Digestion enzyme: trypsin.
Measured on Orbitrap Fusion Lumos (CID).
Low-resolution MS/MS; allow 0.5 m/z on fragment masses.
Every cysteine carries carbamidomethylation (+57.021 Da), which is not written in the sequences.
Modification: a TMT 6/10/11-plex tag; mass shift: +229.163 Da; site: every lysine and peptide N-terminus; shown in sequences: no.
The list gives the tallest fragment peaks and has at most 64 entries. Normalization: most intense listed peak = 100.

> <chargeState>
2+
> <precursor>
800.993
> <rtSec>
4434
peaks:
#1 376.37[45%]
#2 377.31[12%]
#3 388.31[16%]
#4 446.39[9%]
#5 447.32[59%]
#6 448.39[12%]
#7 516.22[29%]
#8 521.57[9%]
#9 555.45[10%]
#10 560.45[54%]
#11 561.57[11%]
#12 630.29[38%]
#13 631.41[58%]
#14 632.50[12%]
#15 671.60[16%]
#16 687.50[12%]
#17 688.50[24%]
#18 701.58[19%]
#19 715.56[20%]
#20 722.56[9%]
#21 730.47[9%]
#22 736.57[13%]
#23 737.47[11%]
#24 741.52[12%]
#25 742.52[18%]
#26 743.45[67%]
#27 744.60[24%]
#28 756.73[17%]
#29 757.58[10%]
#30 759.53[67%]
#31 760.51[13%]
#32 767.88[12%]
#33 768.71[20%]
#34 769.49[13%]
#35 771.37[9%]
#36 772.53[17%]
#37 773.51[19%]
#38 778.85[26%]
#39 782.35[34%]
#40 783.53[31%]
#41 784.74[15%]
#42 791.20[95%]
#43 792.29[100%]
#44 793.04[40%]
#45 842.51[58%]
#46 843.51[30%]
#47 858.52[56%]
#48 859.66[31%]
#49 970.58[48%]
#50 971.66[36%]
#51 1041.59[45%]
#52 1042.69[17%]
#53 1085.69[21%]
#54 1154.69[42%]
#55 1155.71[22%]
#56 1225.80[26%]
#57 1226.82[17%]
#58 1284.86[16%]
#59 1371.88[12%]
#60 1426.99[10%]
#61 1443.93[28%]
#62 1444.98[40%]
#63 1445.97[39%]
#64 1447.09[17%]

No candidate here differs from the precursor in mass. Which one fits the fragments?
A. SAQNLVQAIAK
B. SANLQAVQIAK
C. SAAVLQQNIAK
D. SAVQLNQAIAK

A, namely SAQNLVQAIAK. A count of matched b and y ions gives 17 for A, 11 for B, 9 for C and 12 for D.

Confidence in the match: almost certain
Assignments:
- 376.37: y1
- 377.31: y1 isotope
- 388.31: b2
- 447.32: y2
- 448.39: y2 isotope
- 516.22: b3
- 560.45: y3
- 561.57: y3 isotope
- 630.29: b4
- 631.41: y4
- 632.50: y4 isotope
- 741.52: y5-H2O
- 742.52: y5-NH3
- 743.45: b5
- 744.60: b5 isotope
- 759.53: y5
- 760.51: y5 isotope
- 792.29: p-H2O^2
- 842.51: b6
- 843.51: b6 isotope
- 858.52: y6
- 859.66: y6 isotope
- 970.58: b7
- 971.66: y7
- 1041.59: b8
- 1042.69: b8 isotope
- 1085.69: y8
- 1154.69: b9
- 1155.71: b9 isotope
- 1225.80: b10
- 1226.82: b10 isotope
- 1284.86: y10